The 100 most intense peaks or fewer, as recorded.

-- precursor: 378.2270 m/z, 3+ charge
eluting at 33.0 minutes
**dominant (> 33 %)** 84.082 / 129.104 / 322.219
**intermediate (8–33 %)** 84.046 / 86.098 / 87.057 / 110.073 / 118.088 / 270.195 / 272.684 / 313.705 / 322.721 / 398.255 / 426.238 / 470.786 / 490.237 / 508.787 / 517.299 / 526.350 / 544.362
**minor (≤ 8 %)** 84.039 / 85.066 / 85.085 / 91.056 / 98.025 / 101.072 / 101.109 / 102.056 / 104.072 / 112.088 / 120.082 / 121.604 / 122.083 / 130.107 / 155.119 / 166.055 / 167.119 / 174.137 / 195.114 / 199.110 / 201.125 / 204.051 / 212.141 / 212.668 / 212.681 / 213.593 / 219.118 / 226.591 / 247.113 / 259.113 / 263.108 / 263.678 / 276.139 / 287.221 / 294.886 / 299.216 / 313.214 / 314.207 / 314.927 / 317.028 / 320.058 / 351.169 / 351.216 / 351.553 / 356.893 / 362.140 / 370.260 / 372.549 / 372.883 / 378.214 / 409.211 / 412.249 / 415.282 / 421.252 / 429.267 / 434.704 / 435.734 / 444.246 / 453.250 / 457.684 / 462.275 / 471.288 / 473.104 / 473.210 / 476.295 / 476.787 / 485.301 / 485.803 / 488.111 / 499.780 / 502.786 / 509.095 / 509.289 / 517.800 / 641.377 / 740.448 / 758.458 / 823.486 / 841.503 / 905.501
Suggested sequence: KM[Oxidation]VDLRGAKV, 0.99
Mods: oxidation on M2; Calculated mass: 1131.6434 Da; Error: +13.9 ppm; Share of listed intensity explained: 46%; Bond coverage: 6 of 9; Source protein: Dachshund homolog 1 (DACH1, Q9UI36); Taxon: Homo sapiens; Observed mass: 1131.659 Da; Residues whose order the peaks leave open: L5-A8
Ion assignments: 84.082 imm K-NH3, 322.219 y6 2+, 118.088 y1, 86.098 imm L/I, 322.721 y6 2+ isotope, 313.705 y6-NH3 2+, 490.237 b4, 470.786 y9-CH4SO 2+, 398.255 internal LRGA, 426.238 b4-CH4SO, 758.458 y7, 473.210 b4-NH3, 314.207 y6-NH3 2+ isotope, 212.141 b2-CH4SO, 444.246 b8 2+, 101.109 a1, 362.140 internal M[Oxidation]VD, 372.549 p-NH3 3+, 259.113 b2-NH3, 471.288 y9-CH4SO 2+ isotope, 502.786 y9 2+, 85.085 imm K-NH3 isotope, 823.486 b8-CH4SO, 499.780 b9-NH3 2+, 740.448 y7-H2O, 372.883 p-NH3 3+ isotope, 112.088 imm R-NH3, 435.734 b8-NH3 2+, 276.139 b2, 429.267 y8 2+, 356.893 p-CH4SO 3+

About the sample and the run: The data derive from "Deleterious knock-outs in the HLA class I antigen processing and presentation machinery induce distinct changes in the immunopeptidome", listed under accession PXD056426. The biological source of the sample is Homo sapiens. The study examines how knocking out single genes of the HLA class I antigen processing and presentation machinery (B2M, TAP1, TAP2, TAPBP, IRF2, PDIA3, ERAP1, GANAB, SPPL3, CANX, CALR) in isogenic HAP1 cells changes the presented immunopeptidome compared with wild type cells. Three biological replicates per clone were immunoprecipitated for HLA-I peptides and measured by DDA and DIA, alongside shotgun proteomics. Sample conditions: strain: HAP1; material: cultured cells; extract: HLA class I immunopeptides (W6/32 immunoprecipitation). The peptides were measured without protease digestion. Precursors were fragmented using HCD; instrument: Q Exactive HF.